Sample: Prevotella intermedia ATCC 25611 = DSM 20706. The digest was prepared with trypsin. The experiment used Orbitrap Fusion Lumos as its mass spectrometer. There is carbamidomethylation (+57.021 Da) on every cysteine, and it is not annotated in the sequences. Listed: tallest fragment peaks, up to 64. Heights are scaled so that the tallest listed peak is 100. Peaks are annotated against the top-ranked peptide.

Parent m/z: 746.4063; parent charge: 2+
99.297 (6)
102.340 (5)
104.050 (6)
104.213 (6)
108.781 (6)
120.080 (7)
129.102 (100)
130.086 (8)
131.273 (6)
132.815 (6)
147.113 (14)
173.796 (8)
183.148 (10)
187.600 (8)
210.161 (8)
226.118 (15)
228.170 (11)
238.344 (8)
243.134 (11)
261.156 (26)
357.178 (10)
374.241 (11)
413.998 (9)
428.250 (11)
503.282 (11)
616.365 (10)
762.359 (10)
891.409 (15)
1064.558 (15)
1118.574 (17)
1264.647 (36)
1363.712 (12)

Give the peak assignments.
y1 +K 147.113 | y2 +N 261.156 | y3 +I 374.241 | y4 +E 503.282 | y5 +L 616.365 | y9 1064.558 | y11 +AE 1264.647 | y12 +V 1363.712 | b2 +KV 228.170 | b4 +AE 428.250 | b10 1118.574 | y1-H2O 129.102 | y1-NH3 130.086 | b2-H2O 210.161 | int(LE) 243.134 | int(EIN) 357.178

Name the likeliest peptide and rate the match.
KVAEGYEVLEINK, probability 99%

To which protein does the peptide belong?
Uncharacterized protein (CLI71_07915, A0A2A6EDJ9), residues 165 to 177 (shared; other genes: 12).

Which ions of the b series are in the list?
b2, b4 and b10.

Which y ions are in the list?
y1, y2, y3, y4, y5, y9, y11 and y12.

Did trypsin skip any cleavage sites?
Count: 1. Location: after K1.